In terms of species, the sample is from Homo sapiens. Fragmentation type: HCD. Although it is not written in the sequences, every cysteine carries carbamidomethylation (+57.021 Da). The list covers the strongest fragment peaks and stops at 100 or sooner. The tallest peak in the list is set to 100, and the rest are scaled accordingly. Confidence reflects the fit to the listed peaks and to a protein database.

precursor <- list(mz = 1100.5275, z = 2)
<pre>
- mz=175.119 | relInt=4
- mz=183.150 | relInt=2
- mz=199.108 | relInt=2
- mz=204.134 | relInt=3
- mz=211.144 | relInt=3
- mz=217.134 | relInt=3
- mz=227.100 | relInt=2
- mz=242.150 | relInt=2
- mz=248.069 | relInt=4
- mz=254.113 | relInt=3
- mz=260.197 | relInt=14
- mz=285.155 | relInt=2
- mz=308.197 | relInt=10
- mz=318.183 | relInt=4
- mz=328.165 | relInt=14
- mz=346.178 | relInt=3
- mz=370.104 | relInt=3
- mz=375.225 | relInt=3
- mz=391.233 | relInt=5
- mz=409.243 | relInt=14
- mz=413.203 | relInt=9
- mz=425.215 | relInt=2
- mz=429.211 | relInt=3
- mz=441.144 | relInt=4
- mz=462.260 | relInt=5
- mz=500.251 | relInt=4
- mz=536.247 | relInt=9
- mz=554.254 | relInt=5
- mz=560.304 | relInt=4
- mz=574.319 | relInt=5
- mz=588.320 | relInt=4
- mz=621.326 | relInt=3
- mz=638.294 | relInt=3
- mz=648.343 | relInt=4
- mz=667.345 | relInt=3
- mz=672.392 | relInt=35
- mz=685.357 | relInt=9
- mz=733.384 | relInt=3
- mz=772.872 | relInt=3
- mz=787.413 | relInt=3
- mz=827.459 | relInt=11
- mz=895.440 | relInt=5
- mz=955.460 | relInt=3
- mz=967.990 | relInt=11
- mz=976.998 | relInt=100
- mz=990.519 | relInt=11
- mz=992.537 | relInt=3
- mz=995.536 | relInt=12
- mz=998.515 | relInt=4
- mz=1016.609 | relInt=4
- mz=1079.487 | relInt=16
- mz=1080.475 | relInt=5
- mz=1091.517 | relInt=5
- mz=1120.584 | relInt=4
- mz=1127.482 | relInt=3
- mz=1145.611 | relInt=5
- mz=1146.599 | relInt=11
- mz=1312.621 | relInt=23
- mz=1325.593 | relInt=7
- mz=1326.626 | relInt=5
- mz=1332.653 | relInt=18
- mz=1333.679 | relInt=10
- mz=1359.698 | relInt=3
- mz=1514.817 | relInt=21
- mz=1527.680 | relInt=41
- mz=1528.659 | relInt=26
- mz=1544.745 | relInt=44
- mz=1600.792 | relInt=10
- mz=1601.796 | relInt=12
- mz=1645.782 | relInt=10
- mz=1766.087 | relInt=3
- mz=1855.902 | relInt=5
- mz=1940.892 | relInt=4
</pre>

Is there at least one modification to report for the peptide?
No, none.

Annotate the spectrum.
976.998 -> y17^2+ | 1544.745 -> y13 | 1332.653 -> y11 | 409.243 -> internal-PPLT | 990.519 -> y8 | 1146.599 -> y10 | 967.990 -> y17-H2O^2+ | 308.197 -> internal-PPL | 1645.782 -> y14 | 1855.902 -> y16 | 1091.517 -> prec-H2O^2+ | 462.260 -> y4 | 248.069 -> b2 | 175.119 -> y1 | 648.343 -> y5 | 621.326 -> internal-PPLTPD | 772.872 -> y13^2+ | 638.294 -> b6-H2O | 285.155 -> internal-GVQ

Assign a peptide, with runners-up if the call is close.
#1 SCPPLTPDWGVQDVWSSLR 99%